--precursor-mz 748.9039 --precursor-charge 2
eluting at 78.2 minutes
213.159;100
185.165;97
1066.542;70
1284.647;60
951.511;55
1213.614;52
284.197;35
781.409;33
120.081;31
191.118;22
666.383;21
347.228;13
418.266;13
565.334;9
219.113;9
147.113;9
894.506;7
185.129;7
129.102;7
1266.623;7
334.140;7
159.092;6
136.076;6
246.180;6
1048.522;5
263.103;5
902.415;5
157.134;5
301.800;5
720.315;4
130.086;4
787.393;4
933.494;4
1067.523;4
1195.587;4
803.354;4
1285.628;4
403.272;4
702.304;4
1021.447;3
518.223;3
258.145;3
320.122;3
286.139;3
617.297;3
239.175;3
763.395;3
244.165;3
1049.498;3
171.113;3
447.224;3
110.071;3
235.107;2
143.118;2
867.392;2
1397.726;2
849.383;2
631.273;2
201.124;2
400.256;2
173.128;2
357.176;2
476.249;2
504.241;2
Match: VLAFDGLDTFATVK (0.99)
PTMs: none | Calculated mass: 1495.7922 Da | Mass error: +0.7 ppm | Explained intensity: 87% | Bonds covered: 12 of 13 | From protein: Beta-mannosidase B (SMACR_01576, A0A8S8ZWR7) | Protein's organism: Sordaria macrospora | Neutral mass: 1495.793 Da | Specificity: one end was not made by the enzyme
Assigned peaks:
213.159;100 b2
185.165;97 a2
1066.542;70 y10
1284.647;60 y12
951.511;55 y9
1213.614;52 y11
284.197;35 b3
781.409;33 y7
120.081;31 Imm-F
191.118;22 AF-CO internal
666.383;21 y6
347.228;13 y3
418.266;13 y4
565.334;9 y5
219.113;9 AF internal
147.113;9 y1
894.506;7 unassigned
185.129;7 LA internal
129.102;7 y1-H2O
1266.623;7 unassigned
334.140;7 AFD internal
159.092;6 unassigned
136.076;6 unassigned
246.180;6 y2
1048.522;5 y10-H2O
263.103;5 FD internal
902.415;5 unassigned
157.134;5 LA-CO internal
301.800;5 unassigned
720.315;4 unassigned
130.086;4 y1-NH3
787.393;4 unassigned
933.494;4 unassigned
1067.523;4 unassigned
1195.587;4 unassigned
803.354;4 unassigned
1285.628;4 unassigned
403.272;4 unassigned
702.304;4 unassigned
1021.447;3 unassigned
518.223;3 unassigned
258.145;3 unassigned
320.122;3 FDG internal
286.139;3 DGL internal
617.297;3 unassigned
239.175;3 unassigned
763.395;3 y7-H2O
244.165;3 unassigned
1049.498;3 unassigned
171.113;3 GL internal
447.224;3 LAFD internal
110.071;3 unassigned
235.107;2 FD-CO internal
143.118;2 GL-CO internal
867.392;2 unassigned
1397.726;2 y13
849.383;2 unassigned
631.273;2 unassigned
201.124;2 TV internal
400.256;2 y4-H2O
173.128;2 TV-CO internal
357.176;2 unassigned
476.249;2 unassigned
504.241;2 unassigned

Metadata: Source organism: Sordaria macrospora. Experimental condition: strain: R19027 (wild type); genotype: wild type; genome: PRJNA391581; material: mycelium; time: 7 days; medium: BMM liquid medium; method: trypsin digestion, pH 8. Digestion of the proteins employed trypsin.